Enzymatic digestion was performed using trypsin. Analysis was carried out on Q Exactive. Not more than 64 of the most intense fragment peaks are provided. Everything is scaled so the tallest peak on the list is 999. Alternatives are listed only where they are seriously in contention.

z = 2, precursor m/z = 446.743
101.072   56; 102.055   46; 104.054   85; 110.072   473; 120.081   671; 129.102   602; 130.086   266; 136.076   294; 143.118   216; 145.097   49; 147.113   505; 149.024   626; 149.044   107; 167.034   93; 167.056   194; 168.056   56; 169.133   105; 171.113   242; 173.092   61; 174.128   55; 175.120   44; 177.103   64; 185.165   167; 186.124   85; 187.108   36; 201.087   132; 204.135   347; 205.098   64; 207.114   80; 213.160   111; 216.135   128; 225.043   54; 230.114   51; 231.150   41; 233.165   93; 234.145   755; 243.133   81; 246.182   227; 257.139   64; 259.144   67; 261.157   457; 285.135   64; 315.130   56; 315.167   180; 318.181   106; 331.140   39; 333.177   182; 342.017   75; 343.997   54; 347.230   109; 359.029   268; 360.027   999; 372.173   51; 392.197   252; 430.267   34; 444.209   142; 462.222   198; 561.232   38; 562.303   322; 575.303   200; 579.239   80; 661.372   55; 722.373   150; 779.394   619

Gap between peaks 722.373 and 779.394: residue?
Observed difference: 57.021. Matching residue: glycine (G). Residue mass: 57.021.

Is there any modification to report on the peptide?
Modifications to report: none.

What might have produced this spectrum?
  IGFLEEGK	confident

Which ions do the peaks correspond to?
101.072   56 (unknown); 102.055   46 (imm(E)); 104.054   85 (unknown); 110.072   473 (unknown); 120.081   671 (imm(F)); 129.102   602 (y1-H2O); 130.086   266 (y1-NH3); 136.076   294 (unknown); 143.118   216 (a2); 145.097   49 (unknown); 147.113   505 (y1); 149.024   626 (unknown); 149.044   107 (unknown); 167.034   93 (unknown); 167.056   194 (unknown); 168.056   56 (unknown); 169.133   105 (unknown); 171.113   242 (b2); 173.092   61 (unknown); 174.128   55 (unknown); 175.120   44 (unknown); 177.103   64 (unknown); 185.165   167 (unknown); 186.124   85 (y2-H2O); 187.108   36 (y2-NH3); 201.087   132 (unknown); 204.135   347 (y2); 205.098   64 (unknown); 207.114   80 (unknown); 213.160   111 (unknown); 216.135   128 (unknown); 225.043   54 (unknown); 230.114   51 (unknown); 231.150   41 (unknown); 233.165   93 (unknown); 234.145   755 (unknown); 243.133   81 (unknown); 246.182   227 (unknown); 257.139   64 (unknown); 259.144   67 (unknown); 261.157   457 (unknown); 285.135   64 (unknown); 315.130   56 (unknown); 315.167   180 (y3-H2O); 318.181   106 (b3); 331.140   39 (unknown); 333.177   182 (y3); 342.017   75 (unknown); 343.997   54 (unknown); 347.230   109 (unknown); 359.029   268 (unknown); 360.027   999 (unknown); 372.173   51 (unknown); 392.197   252 (unknown); 430.267   34 (unknown); 444.209   142 (y4-H2O); 462.222   198 (y4); 561.232   38 (unknown); 562.303   322 (unknown); 575.303   200 (y5); 579.239   80 (unknown); 661.372   55 (unknown); 722.373   150 (y6); 779.394   619 (y7)

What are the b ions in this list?
b2 and b3.

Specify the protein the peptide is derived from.
Putative ribosomal N-acetyltransferase YdaF (ydaF, P96579), residues 148 to 155.

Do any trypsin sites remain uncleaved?
No missed sites.

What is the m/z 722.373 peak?
The annotation at m/z 722.373 is y6, which stands for the last 6 residues (FLEEGK), charge 1+.